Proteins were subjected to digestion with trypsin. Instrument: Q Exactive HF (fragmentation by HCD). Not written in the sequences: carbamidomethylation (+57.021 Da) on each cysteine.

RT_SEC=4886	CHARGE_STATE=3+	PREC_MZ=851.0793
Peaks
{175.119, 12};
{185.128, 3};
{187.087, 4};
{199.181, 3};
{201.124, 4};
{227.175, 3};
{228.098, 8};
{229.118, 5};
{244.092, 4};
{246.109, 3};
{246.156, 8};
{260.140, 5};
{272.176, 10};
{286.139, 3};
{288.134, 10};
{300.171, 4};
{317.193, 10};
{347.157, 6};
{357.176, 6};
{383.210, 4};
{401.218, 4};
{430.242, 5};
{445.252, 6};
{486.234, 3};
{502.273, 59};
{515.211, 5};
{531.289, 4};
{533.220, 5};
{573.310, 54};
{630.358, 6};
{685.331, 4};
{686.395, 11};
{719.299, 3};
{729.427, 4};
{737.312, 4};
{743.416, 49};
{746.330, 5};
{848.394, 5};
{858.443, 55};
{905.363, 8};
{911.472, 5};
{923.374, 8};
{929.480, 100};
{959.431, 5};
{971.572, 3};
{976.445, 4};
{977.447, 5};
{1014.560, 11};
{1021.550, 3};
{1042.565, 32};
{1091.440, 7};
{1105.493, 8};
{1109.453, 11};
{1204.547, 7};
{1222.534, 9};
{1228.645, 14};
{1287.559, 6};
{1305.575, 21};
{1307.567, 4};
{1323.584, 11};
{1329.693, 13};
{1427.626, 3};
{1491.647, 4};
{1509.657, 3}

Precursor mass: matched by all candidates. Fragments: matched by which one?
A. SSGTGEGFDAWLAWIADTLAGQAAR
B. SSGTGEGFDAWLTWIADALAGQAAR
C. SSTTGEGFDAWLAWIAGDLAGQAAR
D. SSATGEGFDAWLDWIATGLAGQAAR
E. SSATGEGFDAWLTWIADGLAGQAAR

Answer: E
In terms of matched b and y ions, the counts are 7 for A, 7 for B, 14 for C, 16 for D and 22 for E.

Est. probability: 99%
Peak identities: 175.119 (y1), 185.128 (IA internal), 228.098 (b3-H2O), 244.092 (GEG internal), 246.109 (b3), 246.156 (y2), 260.140 (TW-CO internal), 272.176 (WL-CO internal), 286.139 (DGL internal), 288.134 (TW internal), 300.171 (WL internal), 317.193 (y3), 347.157 (b4), 357.176 (IADG internal), 383.210 (WLT-H2O internal), 401.218 (WLT internal), 445.252 (y4), 486.234 (DAWL internal), 502.273 (y5), 515.211 (b6-H2O), 533.220 (b6), 573.310 (y6), 686.395 (y7), 719.299 (b8-H2O), 737.312 (b8), 743.416 (y8), 858.443 (y9), 905.363 (b10-H2O), 911.472 (y10-H2O), 923.374 (b10), 929.480 (y10), 1042.565 (y11), 1091.440 (b11-H2O), 1109.453 (b11), 1222.534 (b12), 1228.645 (y12), 1305.575 (b13-H2O), 1323.584 (b13), 1329.693 (y13), 1491.647 (b14-H2O), 1509.657 (b14)